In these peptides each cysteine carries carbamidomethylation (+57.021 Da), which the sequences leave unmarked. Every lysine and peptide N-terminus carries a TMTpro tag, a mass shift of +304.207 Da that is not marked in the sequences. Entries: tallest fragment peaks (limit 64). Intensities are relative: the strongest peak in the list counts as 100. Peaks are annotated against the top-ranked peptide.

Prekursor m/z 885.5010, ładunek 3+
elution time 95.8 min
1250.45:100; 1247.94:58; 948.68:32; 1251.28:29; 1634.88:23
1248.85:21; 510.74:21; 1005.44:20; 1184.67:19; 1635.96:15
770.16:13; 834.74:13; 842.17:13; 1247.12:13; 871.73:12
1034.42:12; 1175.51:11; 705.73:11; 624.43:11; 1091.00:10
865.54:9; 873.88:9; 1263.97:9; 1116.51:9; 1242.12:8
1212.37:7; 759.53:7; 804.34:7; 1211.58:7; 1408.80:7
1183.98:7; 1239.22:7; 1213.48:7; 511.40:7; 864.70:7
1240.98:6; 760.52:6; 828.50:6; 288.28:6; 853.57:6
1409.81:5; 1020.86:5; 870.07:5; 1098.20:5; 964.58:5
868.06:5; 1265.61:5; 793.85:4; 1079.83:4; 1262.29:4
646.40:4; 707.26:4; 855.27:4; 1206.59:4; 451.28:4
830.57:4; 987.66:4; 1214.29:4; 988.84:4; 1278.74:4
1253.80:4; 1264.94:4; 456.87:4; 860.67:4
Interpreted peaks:
| m/z | ion |
|---|---|
| 288.28 | y2 |
| 510.74 | b4^2+ |
| 646.40 | y6 |
| 705.73 | b7^2+ |
| 759.53 | y7 |
| 834.74 | b9^2+ |
| 948.68 | b11^2+ |
| 987.66 | y9 |
| 1005.44 | b12^2+ |
| 1020.86 | b4 |
| 1034.42 | y15^2+ |
| 1091.00 | y16^2+ |
| 1116.51 | y10 |
| 1175.51 | b16-H2O^2+ |
| 1240.98 | b17^2+ |
| 1408.80 | y12 |
| 1634.88 | y14 |
| 1635.96 | y14 13C |
Suggested sequence: GLLKPEYEEVELGTAEIR (confident)
Elemental formula: C107[13C]14H198N24[15N]4O37
Monoisotopic mass: 2653.4824 Da
Error: -0.5 ppm
Explained intensity: 31%
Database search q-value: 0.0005
Protein: Translation initiation factor IF-2 (infB, A0A5P2CYG8)
Protein's organism: Streptomyces venezuelae
Precursor neutral mass: 2653.481 Da

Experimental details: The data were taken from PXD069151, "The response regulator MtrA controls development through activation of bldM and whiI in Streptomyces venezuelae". Sample species: Streptomyces venezuelae. Experimental condition: strain: NRRL B-65442; material: mycelium from agar colonies; time: 5 days; mixed channels: wild type and mtrA deletion, each on MYM agar and R2YE agar; genome: NZ_CP018074.1. The proteins were cleaved with trypsin. Instrument and fragmentation method: Orbitrap Eclipse, CID. Fragment tolerance: 0.5 m/z.